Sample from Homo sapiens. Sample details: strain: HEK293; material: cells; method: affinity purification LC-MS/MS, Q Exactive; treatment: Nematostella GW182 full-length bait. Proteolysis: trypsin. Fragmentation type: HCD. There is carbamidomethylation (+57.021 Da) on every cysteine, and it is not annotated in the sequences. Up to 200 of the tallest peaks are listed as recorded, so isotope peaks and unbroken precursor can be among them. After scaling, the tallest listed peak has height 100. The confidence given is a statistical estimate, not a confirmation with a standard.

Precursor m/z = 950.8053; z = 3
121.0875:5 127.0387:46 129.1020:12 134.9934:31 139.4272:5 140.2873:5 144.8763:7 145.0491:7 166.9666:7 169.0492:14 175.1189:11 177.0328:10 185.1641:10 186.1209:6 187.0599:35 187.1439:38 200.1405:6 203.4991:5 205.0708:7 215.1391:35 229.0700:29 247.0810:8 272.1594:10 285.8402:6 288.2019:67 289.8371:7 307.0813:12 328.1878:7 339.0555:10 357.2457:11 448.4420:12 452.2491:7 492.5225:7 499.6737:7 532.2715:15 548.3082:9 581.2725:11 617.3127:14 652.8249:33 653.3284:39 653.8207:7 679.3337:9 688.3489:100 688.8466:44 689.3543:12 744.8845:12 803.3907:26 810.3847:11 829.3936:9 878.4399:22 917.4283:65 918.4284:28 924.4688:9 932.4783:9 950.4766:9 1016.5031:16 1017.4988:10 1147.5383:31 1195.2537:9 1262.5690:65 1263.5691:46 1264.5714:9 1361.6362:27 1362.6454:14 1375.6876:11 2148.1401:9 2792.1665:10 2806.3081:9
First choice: TLGLYGKDQQEAALVDMVNDGVEDLR via the M+1 peak - 90%
Modifications: none
Theoretical neutral mass: 2848.3913 Da
Matched intensity: 52%
From protein: Glutathione S-transferase P (GSTP1, P09211)
Protein positions: 76-101
Taxon: Homo sapiens
Neutral mass: 2849.394 Da (M+1 peak)
Order not fixed by the main ion series: T1-L2, L4-Y5, G6-E11, D20-V22, E23-D24
Peak assignments: y1 at 175.1189, a2 at 187.1439, b2 at 215.1391, b3 at 272.1594, y2 at 288.2019, internal LVD at 328.1878, y4 at 532.2715, b5 at 548.3082, b11^2 at 617.3127, b12^2 at 652.8249, b12^2 iso1 at 653.3284, b13-H2O^2 at 679.3337, b14^2 at 744.8845, y7 at 803.3907, y8 at 917.4283, y8 iso1 at 918.4284, prec^3 at 950.4766, y9 at 1016.5031, y9 iso1 at 1017.4988, y10 at 1147.5383, y11 at 1262.5690, y11 iso1 at 1263.5691, y11 iso2 at 1264.5714, y12 at 1361.6362, y12 iso1 at 1362.6454, b13 at 1375.6876